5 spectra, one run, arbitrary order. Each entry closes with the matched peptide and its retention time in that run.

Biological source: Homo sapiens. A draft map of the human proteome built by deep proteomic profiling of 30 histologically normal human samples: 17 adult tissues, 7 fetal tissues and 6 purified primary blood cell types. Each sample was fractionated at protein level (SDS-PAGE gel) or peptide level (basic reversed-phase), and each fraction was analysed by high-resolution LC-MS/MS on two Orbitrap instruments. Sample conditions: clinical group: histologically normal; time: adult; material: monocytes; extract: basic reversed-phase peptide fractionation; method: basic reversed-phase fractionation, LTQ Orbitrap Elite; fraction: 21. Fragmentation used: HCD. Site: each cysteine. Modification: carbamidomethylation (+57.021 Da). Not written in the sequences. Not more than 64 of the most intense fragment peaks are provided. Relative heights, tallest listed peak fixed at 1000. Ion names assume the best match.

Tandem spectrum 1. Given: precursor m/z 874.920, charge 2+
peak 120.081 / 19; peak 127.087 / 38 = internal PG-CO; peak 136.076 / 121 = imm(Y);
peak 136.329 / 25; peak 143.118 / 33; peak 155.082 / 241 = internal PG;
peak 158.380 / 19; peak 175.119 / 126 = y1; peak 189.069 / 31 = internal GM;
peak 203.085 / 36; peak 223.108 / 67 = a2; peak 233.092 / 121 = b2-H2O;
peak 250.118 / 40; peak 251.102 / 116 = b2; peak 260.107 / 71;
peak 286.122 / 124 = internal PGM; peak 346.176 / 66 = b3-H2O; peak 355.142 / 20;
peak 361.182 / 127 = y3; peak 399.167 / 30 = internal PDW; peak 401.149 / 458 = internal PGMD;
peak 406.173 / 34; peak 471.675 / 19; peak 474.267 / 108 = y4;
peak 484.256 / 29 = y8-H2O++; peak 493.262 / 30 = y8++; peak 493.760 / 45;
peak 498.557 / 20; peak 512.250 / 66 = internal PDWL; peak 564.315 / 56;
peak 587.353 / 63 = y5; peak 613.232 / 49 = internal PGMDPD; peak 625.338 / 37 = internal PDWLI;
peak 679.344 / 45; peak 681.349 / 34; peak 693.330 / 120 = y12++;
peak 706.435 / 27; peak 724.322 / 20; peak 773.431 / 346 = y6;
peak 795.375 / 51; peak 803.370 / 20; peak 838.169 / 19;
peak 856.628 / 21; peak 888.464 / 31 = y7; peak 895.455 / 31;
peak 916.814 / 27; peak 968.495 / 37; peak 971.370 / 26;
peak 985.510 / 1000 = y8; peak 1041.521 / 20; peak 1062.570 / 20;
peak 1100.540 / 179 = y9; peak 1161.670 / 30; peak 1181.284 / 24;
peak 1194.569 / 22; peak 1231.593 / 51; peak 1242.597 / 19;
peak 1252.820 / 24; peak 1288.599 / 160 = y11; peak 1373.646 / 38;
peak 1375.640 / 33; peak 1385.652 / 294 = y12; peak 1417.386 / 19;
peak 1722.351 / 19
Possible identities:
#1 YSLPGMDPDWLIGER, probability 99%
RT (min): 68.5

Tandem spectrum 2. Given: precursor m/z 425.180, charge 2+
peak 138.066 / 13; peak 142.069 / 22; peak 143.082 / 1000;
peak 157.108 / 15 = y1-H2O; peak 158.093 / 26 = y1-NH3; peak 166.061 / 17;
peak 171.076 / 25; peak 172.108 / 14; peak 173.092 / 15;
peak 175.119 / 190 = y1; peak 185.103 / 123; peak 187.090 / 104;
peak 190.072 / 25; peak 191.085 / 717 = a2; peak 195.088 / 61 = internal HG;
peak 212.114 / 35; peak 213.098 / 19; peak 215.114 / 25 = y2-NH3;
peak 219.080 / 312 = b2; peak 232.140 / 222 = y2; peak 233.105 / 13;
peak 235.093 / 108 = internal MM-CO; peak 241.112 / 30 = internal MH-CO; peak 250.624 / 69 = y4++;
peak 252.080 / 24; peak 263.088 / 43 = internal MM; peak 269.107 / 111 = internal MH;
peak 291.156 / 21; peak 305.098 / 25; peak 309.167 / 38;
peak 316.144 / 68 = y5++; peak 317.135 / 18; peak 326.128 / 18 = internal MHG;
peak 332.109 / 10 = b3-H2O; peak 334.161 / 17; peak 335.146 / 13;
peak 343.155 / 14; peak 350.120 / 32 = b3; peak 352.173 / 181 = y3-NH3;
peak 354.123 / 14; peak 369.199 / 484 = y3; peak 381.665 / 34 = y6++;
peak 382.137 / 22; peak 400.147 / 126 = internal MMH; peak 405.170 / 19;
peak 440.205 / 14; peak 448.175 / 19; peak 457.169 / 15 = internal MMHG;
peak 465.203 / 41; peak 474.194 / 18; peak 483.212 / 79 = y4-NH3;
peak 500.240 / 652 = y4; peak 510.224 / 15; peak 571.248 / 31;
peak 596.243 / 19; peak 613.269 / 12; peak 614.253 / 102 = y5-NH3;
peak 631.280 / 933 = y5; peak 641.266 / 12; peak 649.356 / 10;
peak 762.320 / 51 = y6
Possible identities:
#1 SMMMHGR, probability 99%
RT (min): 11.9

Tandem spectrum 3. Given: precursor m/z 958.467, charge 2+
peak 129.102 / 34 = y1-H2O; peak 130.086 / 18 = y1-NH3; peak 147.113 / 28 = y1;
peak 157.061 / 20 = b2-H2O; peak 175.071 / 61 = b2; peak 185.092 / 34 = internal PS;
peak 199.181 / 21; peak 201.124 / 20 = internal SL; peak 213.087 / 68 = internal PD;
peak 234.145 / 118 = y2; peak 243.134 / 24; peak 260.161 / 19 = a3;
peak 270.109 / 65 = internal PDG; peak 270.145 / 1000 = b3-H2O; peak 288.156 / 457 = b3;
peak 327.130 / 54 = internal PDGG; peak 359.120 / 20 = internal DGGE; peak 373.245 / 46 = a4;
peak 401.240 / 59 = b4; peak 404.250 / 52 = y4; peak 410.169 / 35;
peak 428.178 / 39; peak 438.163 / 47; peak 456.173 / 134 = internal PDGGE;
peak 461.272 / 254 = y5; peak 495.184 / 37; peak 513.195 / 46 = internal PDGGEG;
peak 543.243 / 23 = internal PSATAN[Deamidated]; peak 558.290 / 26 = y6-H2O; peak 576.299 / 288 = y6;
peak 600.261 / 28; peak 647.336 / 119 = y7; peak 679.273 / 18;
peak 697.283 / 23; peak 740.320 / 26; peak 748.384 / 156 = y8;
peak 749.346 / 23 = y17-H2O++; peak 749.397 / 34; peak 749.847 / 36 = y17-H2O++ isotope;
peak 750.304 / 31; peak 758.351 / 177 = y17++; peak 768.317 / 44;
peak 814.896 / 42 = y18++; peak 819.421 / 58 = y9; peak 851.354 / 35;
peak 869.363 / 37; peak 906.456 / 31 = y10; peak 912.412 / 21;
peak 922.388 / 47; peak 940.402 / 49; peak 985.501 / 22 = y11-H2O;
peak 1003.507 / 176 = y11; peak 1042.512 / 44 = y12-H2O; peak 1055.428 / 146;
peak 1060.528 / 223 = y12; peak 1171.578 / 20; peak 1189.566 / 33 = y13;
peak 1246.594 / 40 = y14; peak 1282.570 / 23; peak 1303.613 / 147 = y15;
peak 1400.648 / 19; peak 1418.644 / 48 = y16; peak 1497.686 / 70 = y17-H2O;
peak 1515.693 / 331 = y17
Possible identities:
#1 SSLLPDGGEGPSATAN[Deamidated]GGLSK, probability 99%
RT (min): 37.0

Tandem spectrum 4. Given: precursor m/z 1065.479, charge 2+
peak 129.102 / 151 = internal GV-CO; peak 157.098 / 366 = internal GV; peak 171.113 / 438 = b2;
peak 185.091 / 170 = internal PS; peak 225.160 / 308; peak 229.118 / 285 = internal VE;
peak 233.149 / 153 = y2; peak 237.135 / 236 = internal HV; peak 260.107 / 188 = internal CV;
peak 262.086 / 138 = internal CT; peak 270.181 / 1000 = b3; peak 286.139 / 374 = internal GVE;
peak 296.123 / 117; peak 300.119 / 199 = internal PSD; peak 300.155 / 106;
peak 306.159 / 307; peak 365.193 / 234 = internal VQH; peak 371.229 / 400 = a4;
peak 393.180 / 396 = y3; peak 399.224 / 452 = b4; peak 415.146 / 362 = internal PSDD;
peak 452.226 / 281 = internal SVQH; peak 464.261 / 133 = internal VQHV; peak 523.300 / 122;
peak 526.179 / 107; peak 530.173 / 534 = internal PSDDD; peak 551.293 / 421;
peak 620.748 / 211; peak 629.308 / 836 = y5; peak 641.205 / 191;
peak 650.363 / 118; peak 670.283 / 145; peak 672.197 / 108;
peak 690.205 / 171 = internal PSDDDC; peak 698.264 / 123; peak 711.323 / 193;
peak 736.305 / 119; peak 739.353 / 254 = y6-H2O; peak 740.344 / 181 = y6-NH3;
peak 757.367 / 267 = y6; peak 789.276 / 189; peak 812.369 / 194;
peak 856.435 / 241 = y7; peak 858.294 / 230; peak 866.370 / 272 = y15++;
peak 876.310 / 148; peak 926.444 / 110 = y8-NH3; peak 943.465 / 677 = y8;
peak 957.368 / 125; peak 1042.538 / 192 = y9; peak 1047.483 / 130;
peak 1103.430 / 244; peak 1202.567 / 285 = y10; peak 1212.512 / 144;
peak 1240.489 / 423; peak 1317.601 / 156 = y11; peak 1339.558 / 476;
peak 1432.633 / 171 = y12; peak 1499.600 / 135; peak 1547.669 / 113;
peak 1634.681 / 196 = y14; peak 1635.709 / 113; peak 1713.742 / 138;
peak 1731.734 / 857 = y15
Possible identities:
#1 LGVEPSDDDCVSVQHVCTI, probability 99%
RT (min): 46.2

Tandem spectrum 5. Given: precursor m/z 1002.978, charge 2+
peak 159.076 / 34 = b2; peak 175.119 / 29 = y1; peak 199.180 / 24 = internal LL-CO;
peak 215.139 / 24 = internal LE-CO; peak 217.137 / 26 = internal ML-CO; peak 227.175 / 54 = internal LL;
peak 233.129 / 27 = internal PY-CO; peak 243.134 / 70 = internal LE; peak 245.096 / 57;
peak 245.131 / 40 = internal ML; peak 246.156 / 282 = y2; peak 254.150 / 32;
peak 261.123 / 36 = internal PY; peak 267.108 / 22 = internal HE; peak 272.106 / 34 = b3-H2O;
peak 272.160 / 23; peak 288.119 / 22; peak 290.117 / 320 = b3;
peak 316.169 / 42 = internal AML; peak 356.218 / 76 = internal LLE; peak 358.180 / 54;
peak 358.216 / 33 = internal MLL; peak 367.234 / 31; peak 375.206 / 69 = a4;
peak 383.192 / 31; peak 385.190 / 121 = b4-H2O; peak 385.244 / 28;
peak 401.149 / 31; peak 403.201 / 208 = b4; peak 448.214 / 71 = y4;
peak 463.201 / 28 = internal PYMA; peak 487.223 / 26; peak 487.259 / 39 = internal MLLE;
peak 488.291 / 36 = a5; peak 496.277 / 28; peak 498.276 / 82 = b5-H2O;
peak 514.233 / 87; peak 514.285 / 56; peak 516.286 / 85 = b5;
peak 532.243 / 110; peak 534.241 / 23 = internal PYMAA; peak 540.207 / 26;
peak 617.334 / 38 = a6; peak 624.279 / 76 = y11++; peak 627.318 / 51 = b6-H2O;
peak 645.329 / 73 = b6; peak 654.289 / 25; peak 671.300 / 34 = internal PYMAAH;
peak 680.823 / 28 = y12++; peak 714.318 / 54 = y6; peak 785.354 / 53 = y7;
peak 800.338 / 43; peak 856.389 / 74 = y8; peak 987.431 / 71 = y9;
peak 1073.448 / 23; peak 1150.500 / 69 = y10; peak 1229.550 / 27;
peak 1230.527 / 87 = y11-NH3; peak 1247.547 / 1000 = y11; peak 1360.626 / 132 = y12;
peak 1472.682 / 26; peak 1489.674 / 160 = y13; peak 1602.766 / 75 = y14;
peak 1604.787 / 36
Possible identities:
#1 SAMLLEIPYMAAHESDAR, probability 99%
RT (min): 61.5